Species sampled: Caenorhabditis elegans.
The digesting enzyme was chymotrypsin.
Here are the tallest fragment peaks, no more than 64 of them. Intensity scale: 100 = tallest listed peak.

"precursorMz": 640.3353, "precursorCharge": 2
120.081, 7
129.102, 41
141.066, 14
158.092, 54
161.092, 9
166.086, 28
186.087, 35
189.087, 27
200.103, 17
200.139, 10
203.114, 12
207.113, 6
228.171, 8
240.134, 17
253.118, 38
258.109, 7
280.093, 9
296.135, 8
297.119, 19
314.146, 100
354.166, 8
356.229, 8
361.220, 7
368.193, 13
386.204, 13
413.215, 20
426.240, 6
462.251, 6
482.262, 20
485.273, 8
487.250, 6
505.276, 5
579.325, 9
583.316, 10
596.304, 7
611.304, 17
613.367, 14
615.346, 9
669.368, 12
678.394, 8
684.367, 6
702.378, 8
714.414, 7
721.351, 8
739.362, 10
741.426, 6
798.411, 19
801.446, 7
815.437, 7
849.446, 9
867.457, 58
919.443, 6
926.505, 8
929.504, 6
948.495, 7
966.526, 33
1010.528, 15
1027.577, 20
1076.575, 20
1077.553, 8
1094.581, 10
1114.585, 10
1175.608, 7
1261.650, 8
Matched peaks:
- y1 +F, 166.086
- y2 +S, 253.118
- y3 +T, 354.166
- y4 +K, 482.262
- y5 +E, 611.304
- y6 +Q, 739.362
- y7 +K, 867.457
- y8 +V, 966.526
- y9 +Q, 1094.581
- y10^2+ +A, 583.316
- b2 +NA, 186.087
- b3 +Q, 314.146
- b4 +V, 413.215
- b6 +KQ, 669.368
- b7 +E, 798.411
- b8 +K, 926.505
- b10 +TS, 1114.585
- y6-H2O, 721.351
- y7-H2O, 849.446
- y9-H2O, 1076.575
- y9-NH3, 1077.553
- b3-H2O, 296.135
- b3-NH3, 297.119
- b9-NH3, 1010.528
- b9-H2O^2+, 505.276
- a2, 158.092
- TS-CO internal, 161.092
- TS internal, 189.087
- AQ internal, 200.103
- VK internal, 228.171
- QE internal, 258.109
- QVK internal, 356.229
- KQE-H2O internal, 368.193
- KQE internal, 386.204
- VKQE internal, 485.273
- QEKT internal, 487.250
- Imm-F, 120.081
Candidate sequences: {"NAQVKQEKTSF": "99%"}
PTMs: none
Formula: C55H90N16O19
Precursor error: -0.6 ppm
Matched intensity: 72%
Backbone bonds with an ion: 10 of 10
Protein match: NADH dehydrogenase [ubiquinone] flavoprotein 1, mitochondrial (nuo-1, Q17880)
Organism: Caenorhabditis elegans
Specificity: one end was not made by the enzyme